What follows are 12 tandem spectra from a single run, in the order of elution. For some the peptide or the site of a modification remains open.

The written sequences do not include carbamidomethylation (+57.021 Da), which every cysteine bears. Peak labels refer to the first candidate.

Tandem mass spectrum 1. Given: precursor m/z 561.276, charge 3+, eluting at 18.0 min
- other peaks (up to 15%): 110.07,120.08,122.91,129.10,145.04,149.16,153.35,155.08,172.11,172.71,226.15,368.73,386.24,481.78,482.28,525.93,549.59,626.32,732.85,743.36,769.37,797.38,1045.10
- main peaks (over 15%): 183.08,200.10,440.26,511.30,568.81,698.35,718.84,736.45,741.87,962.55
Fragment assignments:
y3++ +APR 172.11
y4+ +P 440.26
y5+ +A 511.30
y7+ +PK 736.45
y7++ 368.73
y9+ +PE 962.55
y9++ 481.78
y11++ +SS 568.81
y12++ +D 626.32
y14++ +GS 698.35
y15++ +S 741.87
b2+ +AQ 200.10
y16-NH3++ 797.38
b2-NH3+ 183.08
int PK 226.15
y9++ isotope 482.28
Putative peptide: AQSGSDSSPEPKAPAPR (confidence 99%)
Theoretical neutral mass: 1680.8067 Da

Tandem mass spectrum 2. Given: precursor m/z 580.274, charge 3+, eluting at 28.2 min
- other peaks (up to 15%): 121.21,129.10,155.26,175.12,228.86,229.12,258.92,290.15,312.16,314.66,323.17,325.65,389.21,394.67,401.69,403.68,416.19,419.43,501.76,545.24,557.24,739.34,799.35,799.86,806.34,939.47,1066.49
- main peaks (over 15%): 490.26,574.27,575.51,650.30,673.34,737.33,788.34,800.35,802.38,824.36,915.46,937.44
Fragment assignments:
y1+ +R 175.12
y2+ +D 290.15
y3+ +V 389.21
y4+ +T 490.26
y5+ +C 650.30
y5++ 325.65
y6+ +S 737.33
y7+ +S 824.36
y8+ +I 937.44
y9+ +E 1066.49
b5+ 574.27
b6+ +V 673.34
b7+ +E 802.38
b7++ 401.69
b8+ +I 915.46
b9++ +S 501.76
y7-H2O+ 806.34
y7-H2O++ 403.68
b5-NH3+ 557.24
int VE 229.12
int MGQV 416.19
Putative peptide: KEMGQVEISSCTVDR (confidence 99%)
Theoretical neutral mass: 1737.8026 Da

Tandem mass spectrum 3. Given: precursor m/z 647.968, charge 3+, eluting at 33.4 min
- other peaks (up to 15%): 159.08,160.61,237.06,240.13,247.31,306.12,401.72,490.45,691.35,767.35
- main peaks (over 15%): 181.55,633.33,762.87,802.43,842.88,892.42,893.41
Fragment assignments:
y7+ 802.43
y7++ 401.72
y11++ 633.33
y14++ +GSD 762.87
y15++ +C 842.88
y16++ +V 892.42
b2+ +GT 159.08
b3-H2O+ 240.13
Putative peptide: GTVCGSDGRSYPSVCALR (confidence 90%)
Theoretical neutral mass: 1940.8833 Da

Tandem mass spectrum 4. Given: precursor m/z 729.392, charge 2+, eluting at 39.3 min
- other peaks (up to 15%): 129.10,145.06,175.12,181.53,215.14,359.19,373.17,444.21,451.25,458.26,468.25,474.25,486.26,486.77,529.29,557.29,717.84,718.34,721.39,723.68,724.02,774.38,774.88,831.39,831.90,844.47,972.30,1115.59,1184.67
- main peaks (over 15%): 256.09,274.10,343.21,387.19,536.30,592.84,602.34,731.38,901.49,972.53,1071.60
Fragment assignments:
y1+ +R 175.12
y3+ +PA 343.21
y4+ +M 474.25
y5+ +K 602.34
y6+ +E 731.38
y7+ +L 844.47
y8+ +G 901.49
y8++ 451.25
y9+ +A 972.53
y9++ 486.77
y10+ +V 1071.60
y10++ 536.30
y11+ +I 1184.67
y11++ 592.84
b2+ +GS 145.06
b3+ +E 274.10
b4+ +I 387.19
b5+ +V 486.26
b6+ +A 557.29
b11+ 1115.59
b3-H2O+ 256.09
b5-H2O+ 468.25
a4+ 359.19
a5+ 458.26
Putative peptide: GSEIVAGLEKMPAR (confidence 99%)
Theoretical neutral mass: 1456.7708 Da

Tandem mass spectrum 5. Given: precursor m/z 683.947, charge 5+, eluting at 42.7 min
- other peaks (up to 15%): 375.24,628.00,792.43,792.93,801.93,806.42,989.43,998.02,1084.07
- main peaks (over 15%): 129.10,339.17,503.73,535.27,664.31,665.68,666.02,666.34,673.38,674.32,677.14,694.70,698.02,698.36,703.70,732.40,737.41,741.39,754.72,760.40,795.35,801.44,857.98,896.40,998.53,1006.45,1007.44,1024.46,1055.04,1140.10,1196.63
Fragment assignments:
y3+ +SLR 375.24
y4+ +C 535.27
y5+ +E 664.31
y6+ +M 795.35
y7+ +T 896.40
y8+ +Q 1024.46
b6+ 674.32
b18++ 998.02
b18+++ 665.68
b19++ +N 1055.04
b19+++ 703.70
b20+++ +I 741.39
b21++ +G 1140.10
b21+++ 760.40
b22++ +I 1196.63
y8-H2O+ 1006.45
y8-NH3+ 1007.44
y8-H2O++ 503.73
b13-NH3++ 698.36
b18+++ isotope 666.02
b18++ isotope 998.53
Putative peptide: STNKENPSKALIERPSQNNIGIQTMECSLR (confidence 90%)
Theoretical neutral mass: 3414.6984 Da

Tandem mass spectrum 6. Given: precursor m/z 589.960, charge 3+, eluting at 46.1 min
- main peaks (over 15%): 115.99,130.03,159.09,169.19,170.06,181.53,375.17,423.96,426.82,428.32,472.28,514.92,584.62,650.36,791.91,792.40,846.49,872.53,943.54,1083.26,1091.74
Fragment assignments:
y5+ 650.36
y7+ +PV 846.49
y8+ +P 943.54
y8++ 472.28
Putative peptide: MNFSKGCPPVFNTLR (confidence 60%)

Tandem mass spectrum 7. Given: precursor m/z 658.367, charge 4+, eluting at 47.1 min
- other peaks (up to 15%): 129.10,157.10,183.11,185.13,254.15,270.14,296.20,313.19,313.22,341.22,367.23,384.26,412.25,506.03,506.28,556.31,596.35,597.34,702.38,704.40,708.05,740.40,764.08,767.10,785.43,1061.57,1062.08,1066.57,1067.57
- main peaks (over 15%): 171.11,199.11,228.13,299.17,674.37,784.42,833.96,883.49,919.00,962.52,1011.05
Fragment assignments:
y6+ 596.35
y11++ 597.34
y13++ +TL 704.40
y14++ +C 784.42
y15++ +V 833.96
y15+++ 556.31
y16++ +V 883.49
y17++ +A 919.00
y18++ +S 962.52
y19++ +P 1011.05
y19+++ 674.37
y20++ +T 1061.57
y20+++ 708.05
y21+++ +P 740.40
y22+++ +A 764.08
b2+ +GV 157.10
b3+ +A 228.13
b4+ +L 341.22
b5+ +A 412.25
b21++ 1066.57
a2+ 129.10
a4+ 313.22
a5+ 384.26
int VA 171.11
int AL 185.13
int PT 199.11
int APT 270.14
int SKP 313.19
y20++ isotope 1062.08
Putative peptide: GVALAPTPSAVVCTLPRESKPGGLPR (confidence 99%)
Theoretical neutral mass: 2629.4374 Da

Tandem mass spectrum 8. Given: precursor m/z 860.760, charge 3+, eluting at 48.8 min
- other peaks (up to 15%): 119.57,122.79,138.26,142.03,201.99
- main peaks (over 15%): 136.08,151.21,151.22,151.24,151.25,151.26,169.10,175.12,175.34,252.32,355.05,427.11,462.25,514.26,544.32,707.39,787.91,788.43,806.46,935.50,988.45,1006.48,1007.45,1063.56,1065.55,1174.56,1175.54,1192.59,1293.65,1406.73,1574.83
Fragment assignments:
y1+ +R 175.12
y5+ 544.32
y6+ +Y 707.39
y7+ +V 806.46
y8+ +E 935.50
y9+ +Q 1063.56
y10+ +E 1192.59
y11+ +T 1293.65
y12+ +L 1406.73
y14+ +PA 1574.83
y14++ 787.91
b5+ 514.26
b12+ 1174.56
b10-H2O+ 988.45
int PA 169.10
immonium Y 136.08
Putative peptide: NAKEAGGNYTPALTEQEVYAQVAR (confidence 90%)
Theoretical neutral mass: 2579.2616 Da

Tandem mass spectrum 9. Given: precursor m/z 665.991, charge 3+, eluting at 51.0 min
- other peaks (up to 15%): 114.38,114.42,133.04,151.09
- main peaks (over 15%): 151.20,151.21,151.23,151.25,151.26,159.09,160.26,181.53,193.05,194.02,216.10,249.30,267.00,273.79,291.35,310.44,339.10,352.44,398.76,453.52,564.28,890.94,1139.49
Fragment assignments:
y4+ 564.28
y15++ 890.94
b2+ +SQ 216.10
immonium C(cam) 133.04
immonium W 159.09
Putative peptide: SQSIGKGSLWCIDPEYR (confidence 60%)

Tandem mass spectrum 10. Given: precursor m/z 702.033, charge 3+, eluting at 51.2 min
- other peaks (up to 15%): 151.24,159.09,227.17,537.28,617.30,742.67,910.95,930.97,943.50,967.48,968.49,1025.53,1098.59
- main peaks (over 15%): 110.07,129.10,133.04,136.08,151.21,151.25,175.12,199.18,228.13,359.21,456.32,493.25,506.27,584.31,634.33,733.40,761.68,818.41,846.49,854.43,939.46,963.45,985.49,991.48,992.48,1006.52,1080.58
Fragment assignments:
y1+ +R 175.12
y3+ +PS 359.21
y4+ +F 506.27
y5+ +Q 634.33
y6+ +V 733.40
y7+ +L 846.49
y8+ +C 1006.52
b2+ +VQ 228.13
b9+ 985.49
b10+ +L 1098.59
y5-NH3+ 617.30
b9-H2O+ 967.48
b10-H2O+ 1080.58
immonium C(cam) 133.04
b9-H2O+ isotope 968.49
Putative peptide: VQLKQEDGSLCLVQFPSR (confidence 99%)
Theoretical neutral mass: 2103.0783 Da

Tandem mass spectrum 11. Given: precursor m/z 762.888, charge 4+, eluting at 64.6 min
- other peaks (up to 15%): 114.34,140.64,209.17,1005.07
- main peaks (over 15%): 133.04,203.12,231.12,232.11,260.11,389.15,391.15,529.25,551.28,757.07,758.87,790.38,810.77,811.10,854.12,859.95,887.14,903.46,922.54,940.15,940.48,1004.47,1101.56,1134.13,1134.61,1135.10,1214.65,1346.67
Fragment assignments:
y8+ 790.38
y9+ +L 903.46
y11+ +PT 1101.56
y11++ 551.28
y12+ +L 1214.65
y22++ 1134.13
y23+++ +Y 810.77
y26+++ +CVE 940.15
b2+ +MV 231.12
b3+ +C 391.15
a2+ 203.12
int VC-CO 232.11
int VC 260.11
int CVE 389.15
immonium C(cam) 133.04
y23+++ isotope 811.10
y26+++ isotope 940.48
Putative peptide: MVCVEYPGVVRDVAKMLPTLGGEEGVSR (confidence 90%)
Theoretical neutral mass: 3047.5242 Da

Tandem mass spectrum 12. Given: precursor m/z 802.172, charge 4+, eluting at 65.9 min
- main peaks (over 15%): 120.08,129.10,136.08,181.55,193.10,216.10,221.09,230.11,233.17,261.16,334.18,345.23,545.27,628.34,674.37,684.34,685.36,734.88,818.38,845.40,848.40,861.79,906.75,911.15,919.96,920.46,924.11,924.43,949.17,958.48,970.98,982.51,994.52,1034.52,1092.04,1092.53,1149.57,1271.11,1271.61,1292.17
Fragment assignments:
y3+ +GIR 345.23
y6+ +PAD 628.34
y7+ +G 685.36
y8+ +C 845.40
y9+ +I 958.48
y24++ 1292.17
y24+++ 861.79
y27+++ +TNF 982.51
b2+ +LF 261.16
y7-H2O++ 334.18
a2+ 233.17
int TN 216.10
immonium F 120.08
Putative peptide: LFTNFSGADLLKLTRDDVIQICGPADGIR (confidence 90%)
Theoretical neutral mass: 3204.6601 Da

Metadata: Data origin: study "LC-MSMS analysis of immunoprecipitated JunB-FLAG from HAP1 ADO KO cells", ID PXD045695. Material from Homo sapiens was analysed. The sample: strain: HAP1; material: cells; genotype: ADO knockout, transfected with JUNB-FLAG plasmid; health: chronic myelogenous leukemia derived cell line; treatment: non-targeting control siRNA; dose: 25 nM siRNA; medium: IMDM; extract: JUNB-FLAG immunoprecipitation (Flag-Trap), Arg-C digest. Which instrument and fragmentation? Orbitrap Eclipse and HCD.